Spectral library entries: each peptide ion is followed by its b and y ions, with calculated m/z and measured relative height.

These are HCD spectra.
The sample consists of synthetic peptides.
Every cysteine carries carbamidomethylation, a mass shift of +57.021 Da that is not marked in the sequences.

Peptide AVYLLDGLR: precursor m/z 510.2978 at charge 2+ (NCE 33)
849.483 (Intensität 9082)[y7] 686.420 (Intensität 5176)[y6] 573.336 (Intensität 10000)[y5] 460.251 (Intensität 5132)[y4] 447.260 (Intensität 410)[b4] 425.245 (Intensität 172)[y7(2+)] 345.224 (Intensität 5083)[y3] 334.176 (Intensität 2891)[b3] 288.203 (Intensität 321)[y2] 175.119 (Intensität 1628)[y1]
171.113 (Intensität 2399)[b2]

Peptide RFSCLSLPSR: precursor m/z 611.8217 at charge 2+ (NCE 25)
1066.535 (Intensität 5479)[y9] 1048.524 (Intensität 4143)[b9] 919.467 (Intensität 1776)[y8] 864.440 (Intensität 10000)[b7] 751.356 (Intensität 1548)[b6] 672.404 (Intensität 1117)[y6] 664.324 (Intensität 1060)[b5] 472.288 (Intensität 1251)[y4] 359.204 (Intensität 2158)[y3] 175.119 (Intensität 6758)[y1]

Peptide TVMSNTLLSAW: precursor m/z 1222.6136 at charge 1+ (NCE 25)
1022.498 (Intensität 1940)[y9] 1018.524 (Intensität 5547)[b10] 947.487 (Intensität 5776)[b9] 891.457 (Intensität 641)[y8] 860.455 (Intensität 10000)[b8] 747.371 (Intensität 9839)[b7] 690.382 (Intensität 1564)[y6] 634.286 (Intensität 7090)[b6] 589.334 (Intensität 1294)[y5] 533.239 (Intensität 2130)[b5]
476.250 (Intensität 1189)[y4] 419.196 (Intensität 854)[b4] 363.166 (Intensität 801)[y3] 332.164 (Intensität 732)[b3] 276.134 (Intensität 468)[y2] 201.123 (Intensität 711)[b2]

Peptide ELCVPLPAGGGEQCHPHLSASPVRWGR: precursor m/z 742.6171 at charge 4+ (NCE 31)
1233.614 (Intensität 151)[y23(2+)] 1185.088 (Intensität 122)[y22(2+)] 1128.546 (Intensität 2732)[y21(2+)] 1080.019 (Intensität 737)[y20(2+)] 1044.501 (Intensität 1058)[y19(2+)] 1015.990 (Intensität 324)[y18(2+)] 987.479 (Intensität 172)[y17(2+)] 920.417 (Intensität 83)[b17(2+)] 855.768 (Intensität 170)[y24(3+)] 830.418 (Intensität 257)[y14(2+)]
822.745 (Intensität 530)[y23(3+)] 790.394 (Intensität 577)[y22(3+)] 752.700 (Intensität 10000)[y21(3+)] 750.403 (Intensität 396)[y13(2+)] 720.349 (Intensität 696)[y20(3+)] 712.370 (Intensität 43)[b6] 696.670 (Intensität 1102)[y19(3+)] 681.873 (Intensität 636)[y12(2+)] 677.662 (Intensität 126)[y18(3+)] 633.347 (Intensität 52)[y11(2+)]
599.286 (Intensität 45)[b5] 596.634 (Intensität 29)[y15(3+)] 508.275 (Intensität 150)[y9(2+)] 502.233 (Intensität 355)[b4] 403.165 (Intensität 1785)[b3] 385.725 (Intensität 28)[y6(2+)] 310.175 (Intensität 49)[y8(3+)] 243.134 (Intensität 357)[b2] 175.119 (Intensität 194)[y1]

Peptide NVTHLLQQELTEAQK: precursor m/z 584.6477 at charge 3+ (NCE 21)
1176.637 (Intensität 167)[b10] 1074.543 (Intensität 146)[y9] 1063.553 (Intensität 1372)[b9] 946.484 (Intensität 2441)[y8] 934.510 (Intensität 765)[b8] 819.446 (Intensität 1317)[y14(2+)] 818.425 (Intensität 4023)[y7] 806.452 (Intensität 3086)[b7] 803.415 (Intensität 291)[b14(2+)] 769.912 (Intensität 6724)[y13(2+)]
739.386 (Intensität 358)[b13(2+)] 719.388 (Intensität 241)[y12(2+)] 703.867 (Intensität 240)[b12(2+)] 689.383 (Intensität 7725)[y6] 678.393 (Intensität 3313)[b6] 650.859 (Intensität 95)[y11(2+)] 639.346 (Intensität 1270)[b11(2+)] 594.317 (Intensität 256)[y10(2+)] 588.822 (Intensität 2267)[b10(2+)] 576.299 (Intensität 9395)[y5]
565.309 (Intensität 920)[b5] 537.775 (Intensität 1686)[y9(2+)] 532.280 (Intensität 10000)[b9(2+)] 475.251 (Intensität 2155)[y4] 473.746 (Intensität 1982)[y8(2+)] 467.759 (Intensität 4644)[b8(2+)] 452.225 (Intensität 219)[b4] 409.716 (Intensität 371)[y7(2+)] 403.730 (Intensität 3652)[b7(2+)] 346.208 (Intensität 1011)[y3]
345.195 (Intensität 1122)[y6(2+)] 339.700 (Intensität 351)[b6(2+)] 315.166 (Intensität 81)[b3] 288.653 (Intensität 434)[y5(2+)] 283.158 (Intensität 69)[b5(2+)] 275.171 (Intensität 340)[y2] 214.119 (Intensität 2520)[b2] 147.113 (Intensität 810)[y1]

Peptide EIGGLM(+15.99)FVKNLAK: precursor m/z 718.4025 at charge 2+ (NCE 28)
1289.692 (Intensität 984)[b12] 1218.655 (Intensität 756)[b11] 1193.671 (Intensität 2749)[y11] 1136.650 (Intensität 504)[y10] 1105.571 (Intensität 424)[b10] 1079.628 (Intensität 405)[y9] 991.528 (Intensität 307)[b9] 966.544 (Intensität 2435)[y8] 863.433 (Intensität 659)[b8] 819.509 (Intensität 2266)[y7]
764.365 (Intensität 258)[b7] 672.440 (Intensität 1388)[y6] 653.881 (Intensität 1641)[y12(2+)] 645.350 (Intensität 281)[b12(2+)] 617.296 (Intensität 288)[b6] 609.831 (Intensität 332)[b11(2+)] 597.339 (Intensität 10000)[y11(2+)] 573.372 (Intensität 2217)[y5] 568.828 (Intensität 1868)[y10(2+)] 553.289 (Intensität 569)[b10(2+)]
540.318 (Intensität 759)[y9(2+)] 483.776 (Intensität 768)[y8(2+)] 470.261 (Intensität 587)[b5] 445.277 (Intensität 1302)[y4] 357.177 (Intensität 1071)[b4] 331.234 (Intensität 543)[y3] 300.155 (Intensität 152)[b3] 243.134 (Intensität 995)[b2] 218.150 (Intensität 2389)[y2] 147.113 (Intensität 2405)[y1]

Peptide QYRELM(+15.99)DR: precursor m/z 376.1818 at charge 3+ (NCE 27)
679.308 (Intensität 662)[y5] 577.273 (Intensität 482)[b4] 550.265 (Intensität 837)[y4] 499.740 (Intensität 4294)[y7(2+)] 476.713 (Intensität 532)[b7(2+)] 448.230 (Intensität 469)[b3] 437.181 (Intensität 10000)[y3] 418.208 (Intensität 2559)[y6(2+)] 290.146 (Intensität 9058)[y2] 275.636 (Intensität 684)[y4(2+)]
219.094 (Intensität 392)[y3(2+)] 175.119 (Intensität 9419)[y1]

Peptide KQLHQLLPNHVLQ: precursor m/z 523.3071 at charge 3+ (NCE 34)
1072.626 (Intensität 198)[b9] 861.531 (Intensität 371)[b7] 820.468 (Intensität 248)[y7] 748.446 (Intensität 297)[b6] 707.383 (Intensität 926)[y6] 635.362 (Intensität 429)[b5] 605.346 (Intensität 676)[b10(2+)] 536.817 (Intensität 403)[b9(2+)] 507.304 (Intensität 531)[b4] 496.288 (Intensität 235)[y4]
431.269 (Intensität 296)[b7(2+)] 374.727 (Intensität 851)[b6(2+)] 318.185 (Intensität 1094)[b5(2+)] 260.160 (Intensität 1329)[y2] 254.156 (Intensität 220)[b4(2+)] 147.076 (Intensität 10000)[y1]

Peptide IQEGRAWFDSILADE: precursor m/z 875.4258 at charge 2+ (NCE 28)
1508.702 (Intensität 880)[y13] 1487.764 (Intensität 1376)[b13] 1416.727 (Intensität 4028)[b12] 1379.659 (Intensität 519)[y12] 1303.643 (Intensität 9165)[b11] 1190.559 (Intensität 4668)[b10] 1103.527 (Intensität 2729)[b9] 988.500 (Intensität 2426)[b8] 909.420 (Intensität 276)[y8] 841.432 (Intensität 2786)[b7]
801.899 (Intensität 1075)[b14(2+)] 762.352 (Intensität 407)[y7] 744.386 (Intensität 1078)[b13(2+)] 708.867 (Intensität 1875)[b12(2+)] 655.352 (Intensität 991)[b6] 652.325 (Intensität 5615)[b11(2+)] 647.325 (Intensität 378)[y6] 595.783 (Intensität 10000)[b10(2+)] 584.315 (Intensität 954)[b5] 560.293 (Intensität 495)[y5]
552.267 (Intensität 1636)[b9(2+)] 494.754 (Intensität 220)[b8(2+)] 447.209 (Intensität 4707)[y4] 371.193 (Intensität 726)[b3] 334.124 (Intensität 3291)[y3] 263.087 (Intensität 7310)[y2] 242.150 (Intensität 2529)[b2] 148.060 (Intensität 3171)[y1]